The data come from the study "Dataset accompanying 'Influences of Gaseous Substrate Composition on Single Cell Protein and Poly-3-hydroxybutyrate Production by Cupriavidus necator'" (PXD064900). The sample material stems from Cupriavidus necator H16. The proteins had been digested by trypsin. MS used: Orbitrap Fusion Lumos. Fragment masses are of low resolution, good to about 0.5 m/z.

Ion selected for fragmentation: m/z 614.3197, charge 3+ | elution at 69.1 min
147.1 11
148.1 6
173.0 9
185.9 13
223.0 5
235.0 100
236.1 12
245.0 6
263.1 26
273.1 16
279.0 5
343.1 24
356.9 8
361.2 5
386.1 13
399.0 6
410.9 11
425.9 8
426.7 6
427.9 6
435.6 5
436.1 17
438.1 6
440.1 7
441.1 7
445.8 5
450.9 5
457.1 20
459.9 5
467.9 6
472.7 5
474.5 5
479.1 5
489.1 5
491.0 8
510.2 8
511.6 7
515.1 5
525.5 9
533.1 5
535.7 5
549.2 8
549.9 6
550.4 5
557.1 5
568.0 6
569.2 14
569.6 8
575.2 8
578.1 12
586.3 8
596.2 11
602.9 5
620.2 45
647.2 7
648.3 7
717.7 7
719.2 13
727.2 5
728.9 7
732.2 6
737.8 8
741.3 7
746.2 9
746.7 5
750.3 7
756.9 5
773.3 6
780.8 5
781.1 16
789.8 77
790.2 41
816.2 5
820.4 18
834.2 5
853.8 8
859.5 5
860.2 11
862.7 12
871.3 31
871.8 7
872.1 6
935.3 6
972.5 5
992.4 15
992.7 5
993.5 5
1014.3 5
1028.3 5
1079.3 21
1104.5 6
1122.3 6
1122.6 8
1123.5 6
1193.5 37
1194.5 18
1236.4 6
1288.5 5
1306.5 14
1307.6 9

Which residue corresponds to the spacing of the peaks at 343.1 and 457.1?
Observed difference: 114.0. Matching residue: asparagine (N). Residue mass: 114.0.

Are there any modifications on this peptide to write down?
None to report.

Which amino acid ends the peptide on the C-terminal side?
Residue: lysine (K).

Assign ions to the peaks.
y1 +K	147.1
y3 +PV	343.1
y4 +N	457.1
y5 +Y	620.2
y6 +V	719.2
y7 +T	820.4
y7²⁺	410.9
y8 +D	935.3
y9 +G	992.4
y10 +S	1079.3
y11 +N	1193.5
y12 +I	1306.5
y14²⁺ +GK	746.2
y15²⁺ +S	789.8
y16²⁺ +Y	871.3
b2 +VY	263.1
b6	648.3
y12-H2O	1288.5
b2-H2O	245.0
b11-H2O	1104.5
a2	235.0
y14-NH3²⁺ or y14-H2O²⁺	737.8
y11+i	1194.5
y12+i	1307.6

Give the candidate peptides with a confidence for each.
VYSGKINSGDTVYNPVK (99%)

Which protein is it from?
Elongation factor G (fusA, Q0K611), residues 338 to 354.